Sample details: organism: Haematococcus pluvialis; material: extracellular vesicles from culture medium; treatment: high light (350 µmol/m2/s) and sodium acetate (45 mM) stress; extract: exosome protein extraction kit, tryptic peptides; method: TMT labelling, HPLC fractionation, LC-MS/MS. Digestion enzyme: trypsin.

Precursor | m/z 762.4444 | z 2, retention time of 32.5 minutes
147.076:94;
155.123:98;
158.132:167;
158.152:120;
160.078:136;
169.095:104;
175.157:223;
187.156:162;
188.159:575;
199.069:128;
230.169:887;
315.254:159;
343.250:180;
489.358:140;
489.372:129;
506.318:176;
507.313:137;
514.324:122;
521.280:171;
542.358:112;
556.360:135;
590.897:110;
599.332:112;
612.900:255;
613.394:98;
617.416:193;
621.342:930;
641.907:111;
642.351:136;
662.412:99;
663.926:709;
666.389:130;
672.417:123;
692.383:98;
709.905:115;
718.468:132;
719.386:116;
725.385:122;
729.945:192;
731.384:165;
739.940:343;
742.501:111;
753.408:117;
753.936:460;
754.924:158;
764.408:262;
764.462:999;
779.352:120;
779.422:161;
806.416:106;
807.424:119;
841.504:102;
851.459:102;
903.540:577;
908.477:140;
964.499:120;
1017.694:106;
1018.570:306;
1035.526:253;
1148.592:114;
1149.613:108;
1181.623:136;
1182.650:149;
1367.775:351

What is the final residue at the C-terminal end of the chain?
Lysine, symbol K.

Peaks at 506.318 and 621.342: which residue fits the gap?
It works out to 115.024, which fits aspartate (D) (residue mass 115.027).

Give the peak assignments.
230.169 → intact tag
315.254 → a1
343.250 → b1
489.358 → y2
506.318 → b2
617.416 → y4
621.342 → b3
692.383 → b4
718.468 → y5
753.936 → precursor-NH3++
806.416 → b5
903.540 → y7
964.499 → b7
1018.570 → y8
1035.526 → b8
1148.592 → b9
1181.623 → y9

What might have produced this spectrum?
(+229.16)-LYDANTGALK(+229.16)
Confidence in the match: 99%

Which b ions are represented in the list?
b1, b2, b3, b4, b5, b7, b8 and b9.

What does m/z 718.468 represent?
The peak at m/z 718.468 belongs to y5, i.e. the last 5 residues (TGALK), charge 1+.

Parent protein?
WD_REPEATS_REGION domain-containing protein (HaLaN_15154, A0A699ZAC3, Haematococcus lacustris), residues 681 to 690.